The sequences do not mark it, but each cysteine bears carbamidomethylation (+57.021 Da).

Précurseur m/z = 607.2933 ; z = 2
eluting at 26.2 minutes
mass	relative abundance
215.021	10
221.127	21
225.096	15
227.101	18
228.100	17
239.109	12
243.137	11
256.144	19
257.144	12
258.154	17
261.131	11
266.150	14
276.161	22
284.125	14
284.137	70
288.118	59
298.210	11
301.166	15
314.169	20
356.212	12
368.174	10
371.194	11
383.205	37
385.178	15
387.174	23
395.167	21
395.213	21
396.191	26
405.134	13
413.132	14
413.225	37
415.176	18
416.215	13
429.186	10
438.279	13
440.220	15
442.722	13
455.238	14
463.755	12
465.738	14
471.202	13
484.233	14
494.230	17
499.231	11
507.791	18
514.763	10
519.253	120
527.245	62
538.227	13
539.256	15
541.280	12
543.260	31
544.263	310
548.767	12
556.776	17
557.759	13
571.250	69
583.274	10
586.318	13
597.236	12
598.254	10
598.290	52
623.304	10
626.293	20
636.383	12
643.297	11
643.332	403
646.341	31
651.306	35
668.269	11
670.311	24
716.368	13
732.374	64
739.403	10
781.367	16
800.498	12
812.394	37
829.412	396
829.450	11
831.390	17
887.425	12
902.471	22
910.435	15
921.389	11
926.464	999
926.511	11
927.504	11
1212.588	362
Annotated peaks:
ion	m/z
y(7)	926.46
y(5)	643.33
y(6)	829.41
y(4)	544.26
y(8)-H2O 2+	519.25
internal PW	284.14
b(5)	571.25
b(3)	288.12
parent-H2O 2+	598.29
y(3)	413.23
internal PWV	383.21
internal PWVMH	651.31
y(3)-H2O	395.21
internal PW-CO	256.14
internal EP	227.10
y(2)-H2O	258.15
internal GEP	284.13
internal VMH	368.17
Best hit: TGEPWVMHTR
Match confidence: near certain
Modifications: none; Formula: C53H80N16O15S; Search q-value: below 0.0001; Protein match: Conserved hypothetical cytosolic protein (CCNA_02249, A0A0H3C9C8); Order taken from the database: T1-E3, H8-R10

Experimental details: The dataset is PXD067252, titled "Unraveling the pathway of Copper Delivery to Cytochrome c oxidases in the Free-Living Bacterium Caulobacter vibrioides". The sample was sourced from Caulobacter vibrioides NA1000. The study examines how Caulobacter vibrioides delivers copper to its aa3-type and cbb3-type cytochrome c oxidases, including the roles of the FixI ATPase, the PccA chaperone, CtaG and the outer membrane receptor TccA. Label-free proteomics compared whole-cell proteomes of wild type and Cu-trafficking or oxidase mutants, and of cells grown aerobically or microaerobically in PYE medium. Experimental condition: strain: NA1000; material: whole cells. The digesting enzyme was trypsin. Mass spectrometer: timsTOF Pro.